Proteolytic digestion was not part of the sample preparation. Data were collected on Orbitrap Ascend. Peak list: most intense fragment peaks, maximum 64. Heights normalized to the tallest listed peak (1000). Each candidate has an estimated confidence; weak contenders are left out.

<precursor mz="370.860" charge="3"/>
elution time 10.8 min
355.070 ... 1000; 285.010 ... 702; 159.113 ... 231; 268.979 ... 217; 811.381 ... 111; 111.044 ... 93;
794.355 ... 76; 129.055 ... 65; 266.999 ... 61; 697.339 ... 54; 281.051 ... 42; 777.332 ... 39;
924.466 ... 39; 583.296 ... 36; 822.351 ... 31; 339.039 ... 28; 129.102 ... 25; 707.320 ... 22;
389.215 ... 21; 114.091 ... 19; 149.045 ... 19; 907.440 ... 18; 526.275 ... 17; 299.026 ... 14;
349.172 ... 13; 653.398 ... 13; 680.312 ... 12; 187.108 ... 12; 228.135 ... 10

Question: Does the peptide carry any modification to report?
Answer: Negative.

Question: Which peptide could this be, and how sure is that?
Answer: SVINNGHNQK (firm, 99%)

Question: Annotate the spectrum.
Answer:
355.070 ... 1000 ?; 285.010 ... 702 ?; 159.113 ... 231 a2; 268.979 ... 217 ?; 811.381 ... 111 y7; 111.044 ... 93 ?;
794.355 ... 76 y7-NH3; 129.055 ... 65 ?; 266.999 ... 61 ?; 697.339 ... 54 y6; 281.051 ... 42 ?; 777.332 ... 39 ?;
924.466 ... 39 y8; 583.296 ... 36 y5; 822.351 ... 31 ?; 339.039 ... 28 ?; 129.102 ... 25 y1-H2O; 707.320 ... 22 ?;
389.215 ... 21 y3; 114.091 ... 19 ?; 149.045 ... 19 ?; 907.440 ... 18 y8-NH3; 526.275 ... 17 y4; 299.026 ... 14 ?;
349.172 ... 13 y6 2+; 653.398 ... 13 ?; 680.312 ... 12 y6-NH3; 187.108 ... 12 b2; 228.135 ... 10 ?

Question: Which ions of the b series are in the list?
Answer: b2.

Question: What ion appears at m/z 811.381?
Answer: The peak at m/z 811.381 belongs to y7, i.e. the last 7 residues (NNGHNQK), charge 1+.